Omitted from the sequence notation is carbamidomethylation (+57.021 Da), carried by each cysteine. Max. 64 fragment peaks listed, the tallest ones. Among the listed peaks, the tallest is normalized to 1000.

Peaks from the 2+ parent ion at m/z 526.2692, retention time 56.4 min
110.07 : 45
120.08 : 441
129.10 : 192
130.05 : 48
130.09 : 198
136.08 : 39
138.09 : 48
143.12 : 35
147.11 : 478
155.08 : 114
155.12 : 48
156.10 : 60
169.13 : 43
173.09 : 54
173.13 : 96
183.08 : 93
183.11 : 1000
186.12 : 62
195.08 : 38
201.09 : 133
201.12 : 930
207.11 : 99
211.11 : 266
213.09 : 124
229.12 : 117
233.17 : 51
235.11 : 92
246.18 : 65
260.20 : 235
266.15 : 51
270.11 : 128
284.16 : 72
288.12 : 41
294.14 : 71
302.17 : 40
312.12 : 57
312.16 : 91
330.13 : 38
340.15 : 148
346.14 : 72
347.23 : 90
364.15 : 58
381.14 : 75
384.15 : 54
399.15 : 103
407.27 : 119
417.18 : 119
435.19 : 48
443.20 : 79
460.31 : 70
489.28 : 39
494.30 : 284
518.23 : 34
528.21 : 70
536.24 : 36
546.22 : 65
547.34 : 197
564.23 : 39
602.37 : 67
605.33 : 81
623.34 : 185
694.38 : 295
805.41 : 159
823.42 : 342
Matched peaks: 120.08: imm(F); 129.10: y1-H2O; 130.09: y1-NH3; 147.11: y1; 173.09: int. EA-CO; 183.08: int. EA-H2O; 201.09: int. EA; 201.12: a2; 207.11: int. SF-CO; 211.11: b2-H2O; 229.12: b2; 235.11: int. SF; 260.20: y2; 270.11: int. AES-H2O; 288.12: int. AES; 312.12: int. EAE-H2O; 330.13: int. EAE; 340.15: b3-H2O; 346.14: int. ESF-H2O; 364.15: int. ESF; 407.27: y3; 435.19: int. AESF; 494.30: y4; 605.33: y5-H2O; 623.34: y5; 694.38: y6; 805.41: y7-H2O; 823.42: y7
Call: EVEAESFIK - 99%
Chemical formula: C47H74N10O17 | Calculated mass: 1050.5233 Da | Intensity explained: 61% | Bond coverage: 7 of 8 | Source protein: Chalcone isomerase domain-containing protein (Rmet_0522, Q1LR18) | Position in protein: 103-111 | Species: Cupriavidus metallidurans | Neutral mass: 1050.524 Da | Residues the ladder does not order: E1-V2

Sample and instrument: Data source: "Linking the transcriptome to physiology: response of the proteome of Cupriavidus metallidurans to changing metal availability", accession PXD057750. Organism of origin: Cupriavidus metallidurans CH34. Recorded for this sample: medium: Tris-buffered mineral salt medium with sodium gluconate. Enzyme used for proteolysis: trypsin. Data were collected with HCD fragmentation on Orbitrap Exploris 480.